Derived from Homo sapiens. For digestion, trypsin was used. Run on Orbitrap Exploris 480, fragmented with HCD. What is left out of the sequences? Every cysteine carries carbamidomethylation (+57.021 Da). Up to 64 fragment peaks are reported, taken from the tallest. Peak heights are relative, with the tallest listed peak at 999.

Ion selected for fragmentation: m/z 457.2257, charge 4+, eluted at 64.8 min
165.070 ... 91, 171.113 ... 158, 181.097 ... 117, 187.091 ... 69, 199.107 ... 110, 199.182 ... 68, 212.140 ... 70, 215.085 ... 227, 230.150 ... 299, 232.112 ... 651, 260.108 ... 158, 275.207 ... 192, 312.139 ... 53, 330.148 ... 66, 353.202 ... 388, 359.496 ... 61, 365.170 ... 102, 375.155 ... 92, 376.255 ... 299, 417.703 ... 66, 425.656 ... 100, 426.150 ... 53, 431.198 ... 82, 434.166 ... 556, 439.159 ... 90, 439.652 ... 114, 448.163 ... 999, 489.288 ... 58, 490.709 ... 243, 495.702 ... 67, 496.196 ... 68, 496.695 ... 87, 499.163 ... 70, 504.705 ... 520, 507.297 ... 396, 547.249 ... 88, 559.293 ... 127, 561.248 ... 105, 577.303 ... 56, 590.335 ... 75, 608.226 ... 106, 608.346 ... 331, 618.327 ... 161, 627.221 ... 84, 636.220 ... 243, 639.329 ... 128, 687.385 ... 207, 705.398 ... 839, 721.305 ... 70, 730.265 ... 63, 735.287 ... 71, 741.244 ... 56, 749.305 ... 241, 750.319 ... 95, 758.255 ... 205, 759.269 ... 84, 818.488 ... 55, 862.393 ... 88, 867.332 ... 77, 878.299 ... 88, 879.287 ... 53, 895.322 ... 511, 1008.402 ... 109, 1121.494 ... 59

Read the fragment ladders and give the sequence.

A precursor at m/z 457.2257 with charge 4+ means a neutral mass of 1824.874 Da.

Starting from water plus a proton (19.018), the y series reads from the C-terminus:
y2 275.207: +256.189 = a mass that would fit K + K
y3 376.255: +101.048 = T
y4 507.297: +131.042 = M
y5 608.346: +101.049 = T
y6 705.398: +97.052 = P
y7 818.488: +113.090 = L/I
Step from the final y ion to the whole peptide (MH+): 1007.39 = residues not identified by this step

From a start of one proton (1.007), the b ions read from the N-terminal end:
b2 260.108: +259.101 = a gap that may be C(+57.02) + V, or M + Q (this step gives no order)
b 627.221: +367.113 = residues not identified by this step
b 758.255: +131.034 = M
b 895.322: +137.067 = H
b 1008.402: +113.080 = L/I
b 1121.494: +113.092 = L/I

So far the sequence reads [259.101 Da][367.113 Da]MHLLPTMT[256.189 Da], with masses in place of the unread parts. L stands for leucine or isoleucine, which have the same mass.

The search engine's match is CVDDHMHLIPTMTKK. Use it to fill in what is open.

C[+57.0215]V weighs 259.099, for the gap of 259.101.
DDH weighs 367.113, for the gap of 367.113.
KK weighs 256.190, for the gap of 256.189.
The peptide's calculated mass is 1824.868 Da.

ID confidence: high, 99%
Annotated peaks: b7^2 = 448.163 | y6 = 705.398 | a2 = 232.112 | b8^2 = 504.705 | b7 = 895.322 | y4 = 507.297 | y6^2 = 353.202 | y5 = 608.346 | y3 = 376.255 | internal-TK = 230.150 | y6-H2O = 687.385 | b6 = 758.255 | y2 = 275.207 | b2 = 260.108 | internal-PT-CO = 171.113 | internal-PTMTK = 559.293 | internal-PT-H2O = 181.097 | internal-PT = 199.107 | b8 = 1008.402 | b9^2 = 561.248 | b7-H2O^2 = 439.159 | b5 = 627.221 | internal-PTMT = 431.198 | y5-H2O = 590.335 | internal-TK-H2O = 212.140 | internal-DDHM = 499.163 | b8-H2O^2 = 495.702 | internal-PTM = 330.148 | a6 = 730.265 | b9 = 1121.494 | y4-H2O = 489.288 | y7 = 818.488 | internal-PTM-H2O = 312.139